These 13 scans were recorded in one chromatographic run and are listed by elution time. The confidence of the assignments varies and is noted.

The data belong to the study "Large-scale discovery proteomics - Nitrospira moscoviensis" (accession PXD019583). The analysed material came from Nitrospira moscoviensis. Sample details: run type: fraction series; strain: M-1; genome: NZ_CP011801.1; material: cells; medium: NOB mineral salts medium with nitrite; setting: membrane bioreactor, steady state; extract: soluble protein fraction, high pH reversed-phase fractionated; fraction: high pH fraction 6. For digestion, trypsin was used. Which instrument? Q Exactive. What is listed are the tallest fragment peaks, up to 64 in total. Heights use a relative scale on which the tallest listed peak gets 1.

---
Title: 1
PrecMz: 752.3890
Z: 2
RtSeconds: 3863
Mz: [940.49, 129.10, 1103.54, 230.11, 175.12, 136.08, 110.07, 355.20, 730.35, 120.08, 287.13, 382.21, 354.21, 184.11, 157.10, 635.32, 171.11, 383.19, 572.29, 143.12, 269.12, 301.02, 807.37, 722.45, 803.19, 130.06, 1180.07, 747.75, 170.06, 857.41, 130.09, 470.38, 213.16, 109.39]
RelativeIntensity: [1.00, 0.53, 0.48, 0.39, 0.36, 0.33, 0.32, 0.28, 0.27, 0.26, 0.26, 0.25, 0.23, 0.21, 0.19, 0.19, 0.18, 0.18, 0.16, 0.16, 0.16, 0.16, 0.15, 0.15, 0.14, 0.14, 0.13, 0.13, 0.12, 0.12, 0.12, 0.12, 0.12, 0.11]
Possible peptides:
1. QTGIYPIASPGGWR picked at isotope +1 (prob. 90%)
Formula: C69H103N19O19; Matched intensity: 52%; Stretches of unproven order: Q1-T2, P6-I7, A8-S9, P10-W13
What each peak is: 136.08 = Y immonium | 143.12 = internal GI-28 | 171.11 = internal GI | 175.12 = y1 | 230.11 = b2 | 269.12 = b3-18 | 287.13 = b3 | 382.21 = b4-18 | 383.19 = b4-17 | 572.29 = y5 | 730.35 = y7 | 940.49 = y9 | 1103.54 = y10

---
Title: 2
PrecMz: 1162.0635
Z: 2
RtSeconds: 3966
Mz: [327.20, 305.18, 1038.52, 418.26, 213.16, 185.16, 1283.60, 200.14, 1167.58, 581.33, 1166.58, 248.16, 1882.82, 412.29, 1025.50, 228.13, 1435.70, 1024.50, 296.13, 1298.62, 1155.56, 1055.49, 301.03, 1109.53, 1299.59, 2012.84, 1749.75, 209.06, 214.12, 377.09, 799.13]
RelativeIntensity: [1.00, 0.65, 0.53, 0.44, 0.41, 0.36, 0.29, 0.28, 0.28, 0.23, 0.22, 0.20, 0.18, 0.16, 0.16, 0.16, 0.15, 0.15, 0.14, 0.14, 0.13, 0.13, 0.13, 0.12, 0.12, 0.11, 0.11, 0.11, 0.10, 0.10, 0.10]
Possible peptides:
1. IVNISSDGTHMGAPGMTAYLGTK picked at isotope +2 (prob. 90%)
Formula: C99H161N27O33S2; Matched intensity: 76%; Stretches of unproven order: I1-V2, I4-H10, G12-A13, P14-A18, T22-K23
What each peak is: 185.16 = a2 | 200.14 = internal NI-28 | 213.16 = b2 | 214.12 = internal VN | 228.13 = internal NI | 248.16 = y2 | 296.13 = internal GTH | 305.18 = y3 | 327.20 = b3 | 418.26 = y4 | 581.33 = y5 | 1024.50 = b10 | 1025.50 = b10 isotope | 1038.52 = y10 | 1166.58 = y12 | 1167.58 = y12 isotope | 1283.60 = b13

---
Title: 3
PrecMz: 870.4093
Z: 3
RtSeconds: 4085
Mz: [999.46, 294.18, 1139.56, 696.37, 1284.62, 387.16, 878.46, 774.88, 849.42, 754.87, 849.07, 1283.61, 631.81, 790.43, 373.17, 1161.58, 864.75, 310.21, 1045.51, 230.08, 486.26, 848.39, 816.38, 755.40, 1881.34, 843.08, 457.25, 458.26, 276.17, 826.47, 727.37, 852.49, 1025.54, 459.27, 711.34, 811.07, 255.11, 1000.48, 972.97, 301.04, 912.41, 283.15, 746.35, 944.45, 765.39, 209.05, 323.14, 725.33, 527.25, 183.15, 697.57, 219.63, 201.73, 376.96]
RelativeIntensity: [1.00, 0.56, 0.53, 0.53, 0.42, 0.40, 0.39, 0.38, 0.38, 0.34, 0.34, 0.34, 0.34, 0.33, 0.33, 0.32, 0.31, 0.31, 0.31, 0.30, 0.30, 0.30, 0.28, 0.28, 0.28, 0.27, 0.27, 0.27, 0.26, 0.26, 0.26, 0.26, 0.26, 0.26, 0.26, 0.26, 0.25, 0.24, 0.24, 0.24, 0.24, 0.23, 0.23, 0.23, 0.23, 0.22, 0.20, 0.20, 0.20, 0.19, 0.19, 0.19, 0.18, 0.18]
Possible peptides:
1. DRDPIVSTDVGQHQM[Oxidation]WAAQYFK picked at isotope +1 (prob. 90%)
Formula: C115H170N32O36S; Matched intensity: 33%; Stretches of unproven order: D1-D3, P4-V6, S7-D9, V10-Q12, H13-Q14, A17-Q19, F21-K22
What each peak is: 255.11 = b2-17 | 276.17 = y2-18 | 294.18 = y2 | 310.21 = internal PIV | 373.17 = internal TDVG | 387.16 = b3 | 457.25 = y3 | 696.37 = b6 | 727.37 = y6 | 765.39 = b7-18 | 774.88 = b14(2+) | 848.39 = b15(2+) | 999.46 = b9 | 1283.61 = b12

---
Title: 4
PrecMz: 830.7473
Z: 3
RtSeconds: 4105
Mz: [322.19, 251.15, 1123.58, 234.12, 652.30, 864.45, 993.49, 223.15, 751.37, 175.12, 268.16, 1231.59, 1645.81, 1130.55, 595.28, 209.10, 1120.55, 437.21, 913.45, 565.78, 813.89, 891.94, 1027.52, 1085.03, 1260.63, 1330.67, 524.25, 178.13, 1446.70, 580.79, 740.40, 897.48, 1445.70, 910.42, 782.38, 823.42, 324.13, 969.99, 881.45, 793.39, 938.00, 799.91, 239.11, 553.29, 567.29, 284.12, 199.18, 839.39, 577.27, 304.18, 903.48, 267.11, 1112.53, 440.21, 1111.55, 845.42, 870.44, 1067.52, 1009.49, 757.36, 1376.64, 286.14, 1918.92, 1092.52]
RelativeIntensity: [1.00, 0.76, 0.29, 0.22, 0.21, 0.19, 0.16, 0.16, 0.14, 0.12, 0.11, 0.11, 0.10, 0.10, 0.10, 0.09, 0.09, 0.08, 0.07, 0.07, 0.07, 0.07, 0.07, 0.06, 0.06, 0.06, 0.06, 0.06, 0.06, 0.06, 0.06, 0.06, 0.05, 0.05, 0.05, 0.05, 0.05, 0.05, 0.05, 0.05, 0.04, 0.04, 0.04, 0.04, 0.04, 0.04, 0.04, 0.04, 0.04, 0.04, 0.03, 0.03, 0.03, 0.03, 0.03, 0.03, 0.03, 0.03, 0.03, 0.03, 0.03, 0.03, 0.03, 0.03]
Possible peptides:
1. LHAN[Deamidated]GTLHSLDVTHELVGSADFR (prob. 98%)
Formula: C108H168N32O36; Matched intensity: 71%; Stretches of unproven order: L1-H2, G5-T6, S9-L10, G18-A20
What each peak is: 175.12 = y1 | 209.10 = internal HA | 223.15 = a2 | 239.11 = internal TH | 251.15 = b2 | 267.11 = internal HE | 304.18 = b3-18 | 322.19 = b3 | 324.13 = internal HAN[Deamidated] | 437.21 = b4 | 565.78 = y10(2+) | 567.29 = a6 | 577.27 = b6-18 | 580.79 = b11(2+) | 595.28 = b6 | 652.30 = y6 | 751.37 = y7 | 813.89 = b15(2+) | 823.42 = y15(2+) | 845.42 = b8 | 864.45 = y8 | 870.44 = b16(2+) | 891.94 = y16(2+) | 993.49 = y9 | 1027.52 = b20(2+) | 1085.03 = b21(2+) | 1120.55 = y21(2+) | 1130.55 = y10 | 1231.59 = y11 | 1330.67 = y12 | 1445.70 = y13 | 1446.70 = y13 isotope | 1645.81 = y15

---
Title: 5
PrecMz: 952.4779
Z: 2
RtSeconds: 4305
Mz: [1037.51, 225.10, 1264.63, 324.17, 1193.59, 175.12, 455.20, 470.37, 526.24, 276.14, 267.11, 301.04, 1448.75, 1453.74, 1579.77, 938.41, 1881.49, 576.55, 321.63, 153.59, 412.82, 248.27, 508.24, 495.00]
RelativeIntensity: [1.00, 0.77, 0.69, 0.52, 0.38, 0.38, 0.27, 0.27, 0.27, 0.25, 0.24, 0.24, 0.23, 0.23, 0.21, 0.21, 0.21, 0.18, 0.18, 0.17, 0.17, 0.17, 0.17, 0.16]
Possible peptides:
1. HSVMAIAGVPATAYEMVR picked at isotope +1 (prob. 90%)
Formula: C83H135N23O24S2; Matched intensity: 65%; Stretches of unproven order: H1-S2, G8-V9, P10-V17
What each peak is: 175.12 = y1 | 225.10 = b2 | 324.17 = b3 | 455.20 = b4 | 508.24 = b5-18 | 526.24 = b5 | 1037.51 = y9 | 1193.59 = y11 | 1264.63 = y12 | 1448.75 = y14 | 1579.77 = y15

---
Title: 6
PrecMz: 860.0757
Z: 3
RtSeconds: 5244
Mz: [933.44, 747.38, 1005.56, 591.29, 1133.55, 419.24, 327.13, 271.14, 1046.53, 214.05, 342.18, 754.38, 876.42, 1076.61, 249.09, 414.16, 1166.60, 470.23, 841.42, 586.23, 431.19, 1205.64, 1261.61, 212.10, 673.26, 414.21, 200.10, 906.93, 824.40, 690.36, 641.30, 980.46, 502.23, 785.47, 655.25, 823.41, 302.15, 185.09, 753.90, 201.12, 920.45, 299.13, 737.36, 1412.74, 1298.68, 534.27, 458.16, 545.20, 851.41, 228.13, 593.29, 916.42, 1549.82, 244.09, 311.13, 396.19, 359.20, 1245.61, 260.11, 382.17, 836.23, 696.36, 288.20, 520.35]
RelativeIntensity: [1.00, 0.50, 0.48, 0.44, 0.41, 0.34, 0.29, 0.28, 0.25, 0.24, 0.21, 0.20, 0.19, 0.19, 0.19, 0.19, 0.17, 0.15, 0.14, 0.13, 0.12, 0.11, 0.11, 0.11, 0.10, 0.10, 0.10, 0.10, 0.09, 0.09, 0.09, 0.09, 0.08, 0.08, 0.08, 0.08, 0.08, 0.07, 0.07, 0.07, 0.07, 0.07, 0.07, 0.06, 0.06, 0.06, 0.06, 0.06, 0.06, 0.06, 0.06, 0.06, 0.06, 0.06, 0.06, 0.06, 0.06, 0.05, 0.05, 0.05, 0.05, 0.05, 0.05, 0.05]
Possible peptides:
1. AAQAQGGGISPNDM[Oxidation]QSLGEGVGDMLR picked at isotope +3 (prob. 85%)
Formula: C103H171N33O40S2; Matched intensity: 64%; Stretches of unproven order: A1-Q3, P11-M14, L25-R26
What each peak is: 185.09 = internal SP | 200.10 = internal AQ | 201.12 = internal IS | 212.10 = internal PN | 228.13 = internal GGI | 244.09 = internal GEG | 271.14 = b3 | 288.20 = y2 | 299.13 = internal SPN | 327.13 = internal PND | 342.18 = b4 | 414.16 = internal SPND | 419.24 = y3 | 470.23 = b5 | 534.27 = y4 | 591.29 = y5 | 641.30 = b8 | 690.36 = y6 | 737.36 = b9-17 | 747.38 = y7 | 754.38 = b9 | 823.41 = b10-18 | 824.40 = b10-17 | 841.42 = b10 | 876.42 = y8 | 916.42 = y9-17 | 920.45 = b11-18 | 933.44 = y9 | 1046.53 = y10 | 1133.55 = y11 | 1261.61 = y12

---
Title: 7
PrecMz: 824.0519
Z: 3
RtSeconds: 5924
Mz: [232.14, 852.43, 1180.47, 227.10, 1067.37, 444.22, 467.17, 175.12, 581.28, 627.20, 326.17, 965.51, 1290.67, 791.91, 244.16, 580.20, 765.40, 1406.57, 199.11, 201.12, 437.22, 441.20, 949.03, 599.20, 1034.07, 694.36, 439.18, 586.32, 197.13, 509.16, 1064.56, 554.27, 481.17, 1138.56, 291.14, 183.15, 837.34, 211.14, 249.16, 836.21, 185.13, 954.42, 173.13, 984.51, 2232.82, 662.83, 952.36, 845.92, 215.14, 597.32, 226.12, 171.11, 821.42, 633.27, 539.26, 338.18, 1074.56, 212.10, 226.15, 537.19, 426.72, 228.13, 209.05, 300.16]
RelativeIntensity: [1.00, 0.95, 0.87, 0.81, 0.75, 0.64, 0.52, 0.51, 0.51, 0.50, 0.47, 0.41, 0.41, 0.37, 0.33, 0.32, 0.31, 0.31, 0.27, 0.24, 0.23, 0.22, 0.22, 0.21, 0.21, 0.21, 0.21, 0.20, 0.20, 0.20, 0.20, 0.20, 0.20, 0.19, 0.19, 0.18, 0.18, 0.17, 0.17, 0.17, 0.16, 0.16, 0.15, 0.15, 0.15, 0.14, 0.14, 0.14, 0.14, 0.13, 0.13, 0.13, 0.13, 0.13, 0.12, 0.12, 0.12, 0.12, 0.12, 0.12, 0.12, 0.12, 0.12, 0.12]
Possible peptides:
1. C[Pyro-carbamidomethyl]SVHC[Carbamidomethyl]PLDDLPEVLSAIHPDGR (prob. 70%)
What each peak is: 173.13 = internal LS-28 | 175.12 = y1 | 183.15 = internal PL-28 | 185.13 = internal AI | 199.11 = internal PE-28 | 201.12 = internal LS | 211.14 = internal PL | 227.10 = internal PE | 232.14 = y2 | 291.14 = y5(2+) | 326.17 = internal PLD | 426.72 = y8(2+) | 439.18 = a4 | 441.20 = internal PLDD | 444.22 = y4 | 467.17 = b4 | 581.28 = y5 | 597.32 = internal PEVLSA | 599.20 = a5 | 627.20 = b5 | 694.36 = y6 | 765.40 = y7 | 837.34 = b7 | 852.43 = y8 | 952.36 = b8 | 965.51 = y9 | 1180.47 = b10 | 1290.67 = y12 | 1406.57 = b12

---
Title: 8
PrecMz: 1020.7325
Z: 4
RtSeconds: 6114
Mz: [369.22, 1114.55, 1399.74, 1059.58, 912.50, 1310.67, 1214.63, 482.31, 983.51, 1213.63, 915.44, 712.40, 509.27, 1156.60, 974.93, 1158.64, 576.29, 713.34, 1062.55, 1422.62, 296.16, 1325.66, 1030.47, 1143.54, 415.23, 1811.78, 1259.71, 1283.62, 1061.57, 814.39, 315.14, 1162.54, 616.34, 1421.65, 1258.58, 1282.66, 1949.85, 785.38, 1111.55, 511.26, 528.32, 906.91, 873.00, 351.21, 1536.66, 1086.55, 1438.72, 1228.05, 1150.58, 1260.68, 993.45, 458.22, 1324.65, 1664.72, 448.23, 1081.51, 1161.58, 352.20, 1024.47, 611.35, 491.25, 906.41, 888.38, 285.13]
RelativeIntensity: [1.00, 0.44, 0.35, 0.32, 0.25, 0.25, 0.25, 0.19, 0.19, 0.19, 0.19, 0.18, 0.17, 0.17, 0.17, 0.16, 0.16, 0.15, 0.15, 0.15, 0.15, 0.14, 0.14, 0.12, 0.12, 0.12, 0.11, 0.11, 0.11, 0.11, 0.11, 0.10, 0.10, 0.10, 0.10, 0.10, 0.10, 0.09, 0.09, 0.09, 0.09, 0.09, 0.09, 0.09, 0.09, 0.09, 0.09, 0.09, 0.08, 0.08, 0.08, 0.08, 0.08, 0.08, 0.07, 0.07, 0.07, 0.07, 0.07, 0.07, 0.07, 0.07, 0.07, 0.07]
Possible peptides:
1. LLN[Deamidated]GREIDAMPVWQMYLVHFQDYDLDTTHQIC[Carbamidomethyl]R picked at isotope +1 (prob. 90%)
Formula: C181H272N48O54S3; Matched intensity: 34%; Stretches of unproven order: L1-A9, P11-V12, W13-Q14, Y16-L17, I31-R33
What each peak is: 448.23 = y3 | 458.22 = y7(2+) | 511.26 = internal PVWQ | 576.29 = y4 | 713.34 = y5 | 814.39 = y6 | 906.41 = y14(2+) | 906.91 = y14(2+) isotope | 915.44 = y7 | 974.93 = y15(2+) | 983.51 = b9 | 1024.47 = y16(2+) | 1030.47 = y8 | 1086.55 = a10 | 1114.55 = b10 | 1143.54 = y9 | 1162.54 = y18(2+) | 1228.05 = y19(2+) | 1258.58 = y10 | 1310.67 = b12 | 1421.65 = y11 | 1536.66 = y12 | 1664.72 = y13 | 1811.78 = y14

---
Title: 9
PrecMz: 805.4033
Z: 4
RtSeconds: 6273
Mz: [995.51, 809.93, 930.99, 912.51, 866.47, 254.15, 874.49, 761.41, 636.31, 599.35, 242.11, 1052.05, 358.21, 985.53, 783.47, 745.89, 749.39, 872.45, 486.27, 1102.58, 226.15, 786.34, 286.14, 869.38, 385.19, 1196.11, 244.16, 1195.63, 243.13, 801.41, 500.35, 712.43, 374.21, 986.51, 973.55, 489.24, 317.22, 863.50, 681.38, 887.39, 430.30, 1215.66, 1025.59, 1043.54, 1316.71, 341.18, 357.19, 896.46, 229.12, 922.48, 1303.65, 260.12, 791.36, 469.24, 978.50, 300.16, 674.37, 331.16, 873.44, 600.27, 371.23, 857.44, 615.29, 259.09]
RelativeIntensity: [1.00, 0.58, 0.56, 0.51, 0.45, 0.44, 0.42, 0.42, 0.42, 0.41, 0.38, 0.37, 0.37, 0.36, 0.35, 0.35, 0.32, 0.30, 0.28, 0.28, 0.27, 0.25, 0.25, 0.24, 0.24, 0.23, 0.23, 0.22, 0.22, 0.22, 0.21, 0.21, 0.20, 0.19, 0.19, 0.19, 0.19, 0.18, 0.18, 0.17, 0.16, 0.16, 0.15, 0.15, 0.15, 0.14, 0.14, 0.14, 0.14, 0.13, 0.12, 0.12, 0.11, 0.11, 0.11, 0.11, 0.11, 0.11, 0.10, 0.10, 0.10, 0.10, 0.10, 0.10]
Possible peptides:
1. EVPGVMSQGETLEELQENIRDAYELVLR picked at isotope +1 (prob. 85%)
Formula: C138H225N37O49S; Matched intensity: 36%; Stretches of unproven order: E1-V2, P3-E10, N18-D21, A22-E24, L25-R28
What each peak is: 229.12 = b2 | 254.15 = internal VPG | 385.19 = internal PGVM | 500.35 = y4 | 681.38 = y11(2+) | 745.89 = y12(2+) | 801.41 = y13-17(2+) | 809.93 = y13(2+) | 863.50 = y7 | 866.47 = y14(2+) | 922.48 = y15-17(2+) | 930.99 = y15(2+) | 986.51 = y16-18(2+) | 995.51 = y16(2+) | 1043.54 = y17-17(2+) | 1052.05 = y17(2+) | 1102.58 = y18(2+)

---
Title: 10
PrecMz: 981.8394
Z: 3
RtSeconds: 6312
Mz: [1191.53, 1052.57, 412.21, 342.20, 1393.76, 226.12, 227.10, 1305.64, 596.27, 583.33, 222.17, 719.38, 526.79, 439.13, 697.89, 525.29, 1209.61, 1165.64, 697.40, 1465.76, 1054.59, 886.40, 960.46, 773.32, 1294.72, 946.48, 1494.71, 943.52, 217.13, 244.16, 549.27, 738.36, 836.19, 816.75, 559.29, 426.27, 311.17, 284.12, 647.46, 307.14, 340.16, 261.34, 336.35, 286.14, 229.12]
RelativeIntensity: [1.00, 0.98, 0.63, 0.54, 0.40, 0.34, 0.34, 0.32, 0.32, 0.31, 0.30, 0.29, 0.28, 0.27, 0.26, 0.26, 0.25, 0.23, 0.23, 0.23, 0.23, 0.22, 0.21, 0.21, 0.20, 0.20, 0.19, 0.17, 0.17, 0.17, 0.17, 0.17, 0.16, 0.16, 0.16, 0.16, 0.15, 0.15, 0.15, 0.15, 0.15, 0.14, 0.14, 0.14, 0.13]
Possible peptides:
1. ALASERPDLVILDLMLPEMDGLELC[Carbamidomethyl]K picked at isotope +2 (prob. 90%)
Formula: C128H217N31O41S3; Matched intensity: 51%; Stretches of unproven order: A1-V10, L12-D13, L14-L16, P17-D20, G21-L22, E23-L24, C25-K26
What each peak is: 227.10 = internal PE | 229.12 = internal DL | 286.14 = internal DGL | 307.14 = y2 | 342.20 = internal ILD | 412.21 = b8-17(2+) | 526.79 = b10(2+) | 549.27 = y4 | 583.33 = b11(2+) | 596.27 = y10(2+) | 697.40 = b13(2+) | 719.38 = y6 | 1052.57 = b10 | 1165.64 = b11 | 1191.53 = y10 | 1393.76 = b13

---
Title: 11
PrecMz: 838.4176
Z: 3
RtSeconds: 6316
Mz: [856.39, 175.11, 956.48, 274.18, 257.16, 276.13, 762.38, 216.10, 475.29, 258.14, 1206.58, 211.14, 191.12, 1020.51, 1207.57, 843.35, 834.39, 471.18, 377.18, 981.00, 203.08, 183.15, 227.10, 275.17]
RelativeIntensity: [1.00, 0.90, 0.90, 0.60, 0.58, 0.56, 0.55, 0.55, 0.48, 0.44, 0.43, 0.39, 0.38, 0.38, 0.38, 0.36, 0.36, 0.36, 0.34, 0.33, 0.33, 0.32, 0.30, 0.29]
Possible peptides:
1. TGGSEGIGFAIPSSIALDIVDSLQK + a calcium ion in place of two protons (+37.947 Da) (site open) (prob. 40%)
What each peak is: 216.10 = b3 | 257.16 = y2-18 | 258.14 = y2-17 | 275.17 = y2 | 276.13 = internal GFA | 471.18 = b6-18 | 475.29 = y4 | 762.38 = y14(2+) | 956.48 = y18(2+) | 1206.58 = y24(2+)

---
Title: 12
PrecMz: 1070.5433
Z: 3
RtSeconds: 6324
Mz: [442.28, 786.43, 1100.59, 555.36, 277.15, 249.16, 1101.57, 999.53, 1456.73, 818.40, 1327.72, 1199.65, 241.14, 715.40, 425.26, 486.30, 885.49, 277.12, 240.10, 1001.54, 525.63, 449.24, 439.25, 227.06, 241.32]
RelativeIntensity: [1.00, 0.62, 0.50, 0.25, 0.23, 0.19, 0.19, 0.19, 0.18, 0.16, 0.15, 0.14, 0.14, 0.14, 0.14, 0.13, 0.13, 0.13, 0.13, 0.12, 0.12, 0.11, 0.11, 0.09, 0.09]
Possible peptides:
1. IYATPTILEAMDEGVFEQVTNVAC[Carbamidomethyl]LPGIR picked at isotope +2 (prob. 90%)
Formula: C142H227N35O45S2; Matched intensity: 70%; Stretches of unproven order: I1-Y2, A3-T4, P5-E17, P26-R29
What each peak is: 249.16 = a2 | 277.12 = internal FE | 277.15 = b2 | 442.28 = y4 | 449.24 = b4 | 555.36 = y5 | 715.40 = y6 | 786.43 = y7 | 885.49 = y8 | 999.53 = y9 | 1100.59 = y10 | 1199.65 = y11 | 1327.72 = y12

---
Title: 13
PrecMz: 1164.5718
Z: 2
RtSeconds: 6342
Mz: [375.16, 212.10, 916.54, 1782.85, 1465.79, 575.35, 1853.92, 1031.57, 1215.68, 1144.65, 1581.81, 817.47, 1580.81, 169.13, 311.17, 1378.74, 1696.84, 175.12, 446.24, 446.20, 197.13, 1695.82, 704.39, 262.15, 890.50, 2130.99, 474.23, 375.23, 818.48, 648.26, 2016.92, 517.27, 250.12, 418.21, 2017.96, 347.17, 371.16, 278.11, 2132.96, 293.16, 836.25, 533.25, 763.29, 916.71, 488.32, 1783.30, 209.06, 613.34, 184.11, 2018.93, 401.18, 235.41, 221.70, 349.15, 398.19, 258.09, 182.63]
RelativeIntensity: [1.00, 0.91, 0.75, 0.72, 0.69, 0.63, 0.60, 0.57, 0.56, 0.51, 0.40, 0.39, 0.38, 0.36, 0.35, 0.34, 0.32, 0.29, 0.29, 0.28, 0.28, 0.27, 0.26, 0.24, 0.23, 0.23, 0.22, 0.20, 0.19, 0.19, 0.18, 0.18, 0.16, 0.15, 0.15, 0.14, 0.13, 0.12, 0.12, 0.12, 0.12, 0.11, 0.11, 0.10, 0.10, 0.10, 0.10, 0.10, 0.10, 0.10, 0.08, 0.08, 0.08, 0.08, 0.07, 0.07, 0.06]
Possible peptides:
1. VPNYASDDSYALDVLESILSR picked at isotope +1 (prob. 99%)
Formula: C102H159N25O37; Matched intensity: 81%; Stretches of unproven order: V1-P2
What each peak is: 169.13 = a2 | 175.12 = y1 | 184.11 = internal PN-28 | 197.13 = b2 | 212.10 = internal PN | 250.12 = internal NY-28 | 262.15 = y2 | 278.11 = internal NY | 293.16 = b3-18 | 311.17 = b3 | 349.15 = internal NYA | 375.16 = internal PNY | 375.23 = y3 | 446.20 = internal PNYA | 474.23 = b4 | 488.32 = y4 | 575.35 = y5 | 648.26 = internal PNYASD | 704.39 = y6 | 817.47 = y7 | 916.54 = y8 | 1031.57 = y9 | 1144.65 = y10 | 1215.68 = y11 | 1378.74 = y12 | 1465.79 = y13 | 1580.81 = y14 | 1581.81 = y14 isotope | 1695.82 = y15 | 1696.84 = y15 isotope | 1782.85 = y16 | 1853.92 = y17 | 2130.99 = y19